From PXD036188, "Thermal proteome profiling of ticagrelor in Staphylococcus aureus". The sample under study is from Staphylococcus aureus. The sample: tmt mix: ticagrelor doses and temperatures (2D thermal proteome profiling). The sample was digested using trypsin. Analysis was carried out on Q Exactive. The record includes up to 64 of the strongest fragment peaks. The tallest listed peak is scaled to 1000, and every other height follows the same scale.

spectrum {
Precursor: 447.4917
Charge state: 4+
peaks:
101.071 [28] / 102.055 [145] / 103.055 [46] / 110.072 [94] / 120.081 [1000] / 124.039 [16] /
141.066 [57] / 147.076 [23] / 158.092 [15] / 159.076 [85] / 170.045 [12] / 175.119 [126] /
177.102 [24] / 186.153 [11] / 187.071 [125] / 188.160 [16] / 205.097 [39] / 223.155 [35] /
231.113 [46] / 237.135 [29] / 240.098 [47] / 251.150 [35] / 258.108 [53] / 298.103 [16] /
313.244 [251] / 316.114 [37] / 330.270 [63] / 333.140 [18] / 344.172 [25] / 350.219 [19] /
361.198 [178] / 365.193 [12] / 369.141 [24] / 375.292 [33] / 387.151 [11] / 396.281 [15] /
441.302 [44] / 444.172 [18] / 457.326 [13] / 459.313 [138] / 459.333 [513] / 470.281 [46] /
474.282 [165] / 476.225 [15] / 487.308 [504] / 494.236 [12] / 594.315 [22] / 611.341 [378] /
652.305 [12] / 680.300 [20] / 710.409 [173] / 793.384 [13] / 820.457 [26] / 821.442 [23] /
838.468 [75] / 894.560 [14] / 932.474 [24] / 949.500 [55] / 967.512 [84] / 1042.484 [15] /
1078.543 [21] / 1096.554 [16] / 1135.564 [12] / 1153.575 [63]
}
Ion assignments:
mz,ion
175.119,y1
361.198,y2
474.282,y3
611.341,y4
710.409,y5
838.468,y6
967.512,y7
1096.554,y8
1153.575,y9
487.308,b2
158.092,y1-NH3
344.172,y2-NH3
594.315,y4-NH3
821.442,y6-NH3
1078.543,y8-H2O
1135.564,y9-H2O
470.281,b2-NH3
330.270,a1
459.313,a2
159.076,GE-CO internal
177.102,FG-CO internal
187.071,GE internal
205.097,FG internal
223.155,HI-CO internal
237.135,VH internal
240.098,EQ-H2O internal
251.150,HI internal
258.108,EQ internal
298.103,GEE-H2O internal
316.114,GEE internal
350.219,VHI internal
365.193,QVH internal
369.141,EEQ-H2O internal
387.151,EEQ internal
444.172,GEEQ internal
494.236,EQVH internal
101.071,immonium Q
102.055,immonium E
110.072,immonium H
120.081,immonium F
Ranked matches:
- [+229.1629]-KEFGEEQVHIWR - strong, 85%
- K[+229.1629]EFGEEQVHIWR - very weak, 10%
Localization is not certain.
PTMs: a TMT 6/10/11-plex tag on the N-terminus
Calculated monoisotopic mass: 1785.9365 Da
Cleavages seen: 10 of 11
Organism: Staphylococcus aureus
Order taken from the database: K1-E2